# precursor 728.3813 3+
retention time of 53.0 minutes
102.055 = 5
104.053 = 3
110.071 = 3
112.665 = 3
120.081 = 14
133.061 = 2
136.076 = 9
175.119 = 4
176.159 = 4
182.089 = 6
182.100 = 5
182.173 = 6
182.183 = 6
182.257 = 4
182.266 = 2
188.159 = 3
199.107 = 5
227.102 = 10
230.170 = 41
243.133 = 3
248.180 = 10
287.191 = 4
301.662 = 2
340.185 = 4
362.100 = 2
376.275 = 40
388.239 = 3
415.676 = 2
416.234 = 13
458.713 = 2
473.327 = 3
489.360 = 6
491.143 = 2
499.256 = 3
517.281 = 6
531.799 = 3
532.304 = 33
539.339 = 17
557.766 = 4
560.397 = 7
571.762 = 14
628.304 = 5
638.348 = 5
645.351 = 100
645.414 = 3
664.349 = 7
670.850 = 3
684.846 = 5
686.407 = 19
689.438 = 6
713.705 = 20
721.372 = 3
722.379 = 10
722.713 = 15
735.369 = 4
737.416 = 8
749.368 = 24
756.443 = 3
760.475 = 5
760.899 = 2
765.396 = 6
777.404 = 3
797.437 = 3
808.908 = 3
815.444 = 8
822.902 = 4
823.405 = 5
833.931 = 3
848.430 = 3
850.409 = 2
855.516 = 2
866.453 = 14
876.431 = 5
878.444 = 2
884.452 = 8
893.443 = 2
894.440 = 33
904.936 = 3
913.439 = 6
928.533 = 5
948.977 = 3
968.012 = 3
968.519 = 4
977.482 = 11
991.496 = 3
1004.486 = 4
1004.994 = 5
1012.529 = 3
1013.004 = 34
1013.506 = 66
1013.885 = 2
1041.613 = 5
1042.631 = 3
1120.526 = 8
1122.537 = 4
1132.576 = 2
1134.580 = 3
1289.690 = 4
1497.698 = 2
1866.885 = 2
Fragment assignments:
102.055: Imm-E
120.081: Imm-F
136.076: Imm-Y
230.170: intact tag
287.191: b1
376.275: y1
388.239: a2
416.234: b2
517.281: b3
539.339: y2
645.351: y8++
664.349: b4
686.407: y3
722.379: p-H2O+++
722.713: p-H2O+++ iso1
765.396: b5
797.437: y4-H2O
815.444: y4
833.931: y11++
876.431: b6-H2O
884.452: y12++
894.440: b6
928.533: y5
948.977: y13++
991.496: b7
1041.613: y6
1289.690: y8
Top candidate: [TMT6plex]-GETFTEPELLEFYK[TMT6plex] with a sodium ion in place of a proton (+21.982 Da); the site is not settled, fairly confident
Neutral mass: 2182.122 Da

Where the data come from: Sample species: Oceanidesulfovibrio marinus. The sample: run type: fraction series; strain: CS1; material: cells. Proteins were proteolysed with trypsin. Recorded with HCD fragmentation (instrument: Q Exactive Plus).